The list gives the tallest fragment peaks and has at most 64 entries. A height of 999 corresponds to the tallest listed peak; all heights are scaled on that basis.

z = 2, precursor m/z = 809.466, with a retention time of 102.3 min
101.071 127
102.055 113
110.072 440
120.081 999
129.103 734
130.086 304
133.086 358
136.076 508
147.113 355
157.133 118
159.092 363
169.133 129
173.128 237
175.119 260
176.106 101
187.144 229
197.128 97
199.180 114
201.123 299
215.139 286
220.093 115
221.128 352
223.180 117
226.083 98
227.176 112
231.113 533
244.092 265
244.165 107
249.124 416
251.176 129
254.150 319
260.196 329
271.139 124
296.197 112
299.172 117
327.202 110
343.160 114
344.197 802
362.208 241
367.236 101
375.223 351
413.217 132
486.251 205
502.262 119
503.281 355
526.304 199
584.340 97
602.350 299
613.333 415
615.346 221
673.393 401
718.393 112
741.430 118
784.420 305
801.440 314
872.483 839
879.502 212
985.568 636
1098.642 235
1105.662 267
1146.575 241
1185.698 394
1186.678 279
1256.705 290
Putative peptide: FTLASLLAQAVQDIK
Match confidence: confident
Calculated mass: 1616.9138 Da; Matched intensity: 69%; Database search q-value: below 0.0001; Protein's organism: Drosophila melanogaster; Precursor neutral mass: 1616.917 Da
Peak annotations: 147.11 [y1], 260.20 [y2], 375.22 [y3], 503.28 [y4], 602.35 [y5], 673.39 [y6], 801.44 [y7], 872.48 [y8], 985.57 [y9], 1098.64 [y10], 1185.70 [y11], 1256.71 [y12], 249.12 [b2], 362.21 [b3], 129.10 [y1-H2O], 130.09 [y1-NH3], 486.25 [y4-NH3], 584.34 [y5-H2O], 784.42 [y7-NH3], 231.11 [b2-H2O], 344.20 [b3-H2O], 502.26 [b5-H2O], 615.35 [b6-H2O], 221.13 [a2], 173.13 [int(SL-CO)], 187.14 [int(TL-CO)], 197.13 [int(TL-H2O)], 199.18 [int(LL-CO)], 201.12 [int(SL)], 215.14 [int(TL)], 227.18 [int(LL)], 244.09 [int(QD)], 271.14 [int(AQA)], 299.17 [int(QAV)], 343.16 [int(VQD)], 101.07 [immonium Q], 120.08 [immonium F]

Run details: Biological source: Drosophila melanogaster. Enzyme used for proteolysis: trypsin. Precursors were fragmented using HCD; instrument: Q Exactive.